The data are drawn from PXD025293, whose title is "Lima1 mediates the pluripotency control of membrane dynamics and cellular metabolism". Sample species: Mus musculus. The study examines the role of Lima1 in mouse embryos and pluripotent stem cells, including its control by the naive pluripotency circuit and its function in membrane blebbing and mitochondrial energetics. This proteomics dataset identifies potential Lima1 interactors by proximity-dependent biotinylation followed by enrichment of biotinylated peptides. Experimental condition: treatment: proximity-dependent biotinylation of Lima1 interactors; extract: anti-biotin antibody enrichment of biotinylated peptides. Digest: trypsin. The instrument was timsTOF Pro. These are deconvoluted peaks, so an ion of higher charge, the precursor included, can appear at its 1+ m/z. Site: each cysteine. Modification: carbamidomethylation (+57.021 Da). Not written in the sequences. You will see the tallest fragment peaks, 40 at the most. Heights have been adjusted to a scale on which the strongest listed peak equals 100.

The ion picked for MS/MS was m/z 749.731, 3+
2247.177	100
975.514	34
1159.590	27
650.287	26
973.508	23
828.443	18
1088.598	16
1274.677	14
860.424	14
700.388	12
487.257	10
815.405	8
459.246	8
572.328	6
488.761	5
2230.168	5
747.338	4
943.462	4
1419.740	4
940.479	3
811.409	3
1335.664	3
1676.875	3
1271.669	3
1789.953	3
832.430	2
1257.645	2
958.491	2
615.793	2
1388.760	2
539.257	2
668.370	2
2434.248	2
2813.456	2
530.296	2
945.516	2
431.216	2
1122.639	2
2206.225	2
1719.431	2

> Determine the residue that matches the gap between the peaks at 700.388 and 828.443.
Spacing 128.055 -> glutamine (Q), residue mass 128.059.

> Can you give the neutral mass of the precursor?
M = (m/z − 1.00728) × 3 = 2246.171 Da.

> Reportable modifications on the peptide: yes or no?
None to report.

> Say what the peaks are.
459.246 (y3), 487.257 (b8²⁺), 572.328 (y4), 650.287 (b5), 700.388 (y5), 747.338 (b6), 828.443 (y6), 832.430 (a7), 860.424 (b7), 945.516 (a8), 958.491 (y7-NH3), 973.508 (b8), 975.514 (y7), 1088.598 (y8), 1159.590 (b9), 1257.645 (y9-NH3), 1274.677 (y9), 1419.740 (b11), 2247.177 (precursor)

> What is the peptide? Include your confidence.
SRDYQPLLWIFQQLFHR
Chance of being right: 99%